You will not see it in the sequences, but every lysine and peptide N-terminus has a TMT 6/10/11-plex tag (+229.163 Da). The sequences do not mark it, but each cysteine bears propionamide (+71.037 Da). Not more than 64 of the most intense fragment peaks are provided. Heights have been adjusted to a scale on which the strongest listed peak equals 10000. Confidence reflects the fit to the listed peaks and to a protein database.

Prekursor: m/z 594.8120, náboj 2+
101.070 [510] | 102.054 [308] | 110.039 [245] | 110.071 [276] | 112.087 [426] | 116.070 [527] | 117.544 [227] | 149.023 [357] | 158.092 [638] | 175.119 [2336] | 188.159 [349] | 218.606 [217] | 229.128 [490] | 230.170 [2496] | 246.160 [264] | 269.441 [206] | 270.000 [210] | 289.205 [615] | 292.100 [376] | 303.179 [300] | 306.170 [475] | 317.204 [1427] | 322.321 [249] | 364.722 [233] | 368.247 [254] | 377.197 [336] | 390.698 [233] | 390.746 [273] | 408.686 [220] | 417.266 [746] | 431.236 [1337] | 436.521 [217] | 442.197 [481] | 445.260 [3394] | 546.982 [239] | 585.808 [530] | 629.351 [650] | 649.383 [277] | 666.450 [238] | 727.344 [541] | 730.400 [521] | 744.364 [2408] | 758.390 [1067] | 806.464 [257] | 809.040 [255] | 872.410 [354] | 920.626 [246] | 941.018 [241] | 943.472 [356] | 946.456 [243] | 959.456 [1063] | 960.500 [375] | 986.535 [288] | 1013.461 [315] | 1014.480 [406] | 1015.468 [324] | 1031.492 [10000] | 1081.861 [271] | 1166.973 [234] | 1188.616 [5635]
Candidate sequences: {"SQPSEQGAR": "high"}
Share of listed intensity explained: 57%
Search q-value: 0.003
Protein: Leucine zipper protein 1 (Luzp1, Q8R4U7)
Position in protein: 962-970
Observed mass: 1187.609 Da
Residues the ladder does not order: P3-S4
What each peak is: 175.12 = y1 | 246.16 = y2 | 303.18 = y3 | 431.24 = y4 | 744.36 = y7 | 872.41 = y8 | 317.20 = b1 | 445.26 = b2 | 629.35 = b4 | 758.39 = b5 | 943.47 = b7 | 158.09 = y1-17 | 229.13 = y2-17 | 727.34 = y7-17 | 289.21 = a1 | 417.27 = a2 | 730.40 = a5 | 585.81 = p-18^2 | 1188.62 = p | 442.20 = internal-QPSE | 101.07 = imm Q | 102.05 = imm E | 112.09 = imm R-17 | 230.17 = whole tag

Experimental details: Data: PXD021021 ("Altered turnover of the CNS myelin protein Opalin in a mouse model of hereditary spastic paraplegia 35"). The analysed material came from Mus musculus. Protease: trypsin. Data acquired on LTQ Orbitrap Velos. These are deconvoluted peaks, so an ion of higher charge, the precursor included, can appear at its 1+ m/z.